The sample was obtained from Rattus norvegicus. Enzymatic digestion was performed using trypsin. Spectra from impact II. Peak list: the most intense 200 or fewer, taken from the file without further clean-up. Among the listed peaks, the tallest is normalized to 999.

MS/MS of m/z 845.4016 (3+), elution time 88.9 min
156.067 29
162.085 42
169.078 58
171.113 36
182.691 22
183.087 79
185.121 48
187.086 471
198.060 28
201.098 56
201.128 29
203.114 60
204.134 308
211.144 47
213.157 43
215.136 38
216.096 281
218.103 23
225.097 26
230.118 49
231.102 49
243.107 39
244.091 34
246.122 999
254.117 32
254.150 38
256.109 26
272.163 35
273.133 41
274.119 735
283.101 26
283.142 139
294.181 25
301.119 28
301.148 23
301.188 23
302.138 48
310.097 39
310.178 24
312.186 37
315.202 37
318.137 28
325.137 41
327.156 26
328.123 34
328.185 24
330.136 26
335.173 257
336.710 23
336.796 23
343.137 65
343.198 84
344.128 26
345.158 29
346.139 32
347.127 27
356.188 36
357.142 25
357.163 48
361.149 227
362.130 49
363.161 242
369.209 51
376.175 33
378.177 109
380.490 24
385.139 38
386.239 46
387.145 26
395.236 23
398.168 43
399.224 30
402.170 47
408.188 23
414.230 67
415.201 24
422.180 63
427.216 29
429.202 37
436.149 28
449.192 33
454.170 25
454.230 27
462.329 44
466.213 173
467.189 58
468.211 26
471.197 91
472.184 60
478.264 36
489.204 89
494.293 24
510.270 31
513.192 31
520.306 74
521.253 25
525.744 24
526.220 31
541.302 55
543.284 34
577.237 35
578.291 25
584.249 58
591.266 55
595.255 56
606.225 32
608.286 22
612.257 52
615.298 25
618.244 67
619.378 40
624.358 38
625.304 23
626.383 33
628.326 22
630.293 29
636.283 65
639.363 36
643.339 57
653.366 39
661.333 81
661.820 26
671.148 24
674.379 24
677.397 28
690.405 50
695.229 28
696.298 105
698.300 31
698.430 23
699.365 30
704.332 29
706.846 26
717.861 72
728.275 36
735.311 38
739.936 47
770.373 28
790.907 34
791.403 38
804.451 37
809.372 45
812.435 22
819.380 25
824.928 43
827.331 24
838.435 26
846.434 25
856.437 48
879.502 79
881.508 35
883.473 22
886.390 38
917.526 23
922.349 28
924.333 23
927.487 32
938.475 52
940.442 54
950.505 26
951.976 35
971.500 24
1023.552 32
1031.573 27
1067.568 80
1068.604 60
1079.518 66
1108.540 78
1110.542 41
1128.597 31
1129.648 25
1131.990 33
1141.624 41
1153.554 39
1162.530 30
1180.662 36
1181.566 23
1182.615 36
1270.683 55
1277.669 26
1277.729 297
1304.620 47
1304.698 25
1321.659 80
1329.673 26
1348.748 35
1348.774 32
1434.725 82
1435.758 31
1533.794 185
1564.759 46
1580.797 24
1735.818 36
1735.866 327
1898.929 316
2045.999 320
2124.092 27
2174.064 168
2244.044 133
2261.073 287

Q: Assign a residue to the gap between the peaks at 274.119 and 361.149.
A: With a residue mass of 87.032, serine (S) matches the gap of 87.030.

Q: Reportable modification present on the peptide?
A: No, there is none to report.

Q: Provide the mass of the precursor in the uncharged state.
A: By the relation M = (m/z − 1.00728) × 3, M is 2533.183 Da.

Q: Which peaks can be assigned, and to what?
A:
* 204.134 = y(2) +GK
* 335.173 = y(3) +M
* 466.213 = y(4) +M
* 595.255 = y(5) +E
* 696.298 = y(6) +T
* 809.372 = y(7) +L
* 1108.540 = y(10) +PTT
* 1321.659 = y(12) +GR
* 661.333 = y(12)^2+
* 1434.725 = y(13) +L
* 717.861 = y(13)^2+
* 1533.794 = y(14) +V
* 824.928 = y(15)^2+ +D
* 1735.866 = y(16) +S
* 1898.929 = y(17) +Y
* 2045.999 = y(18) +F
* 2174.064 = y(19) +Q
* 2261.073 = y(20) +S
* 274.119 = b(2) +SW
* 361.149 = b(3) +S
* 489.204 = b(4) +Q
* 636.283 = b(5) +F
* 449.192 = y(4)-17
* 225.097 = y(4)-17^2+
* 577.237 = y(5)-18
* 1304.620 = y(12)-17
* 2244.044 = y(20)-17
* 256.109 = b(2)-18
* 343.137 = b(3)-18
* 471.197 = b(4)-18
* 472.184 = b(4)-17
* 246.122 = a(2)
* 171.113 = int LG
* 215.136 = int TL
* 216.096 = int SQ
* 328.185 = int DVL
* 398.168 = int FYS

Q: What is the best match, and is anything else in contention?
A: SWSQFYSDVLGRPTTLTEMMGK
Posterior probability: 0.99

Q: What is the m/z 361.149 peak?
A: Assignment for m/z 361.149: b(3), i.e. the first 3 residues (SWS), charge 1+.

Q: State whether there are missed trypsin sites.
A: Count: 0.

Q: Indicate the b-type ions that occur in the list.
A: b2, b3, b4 and b5.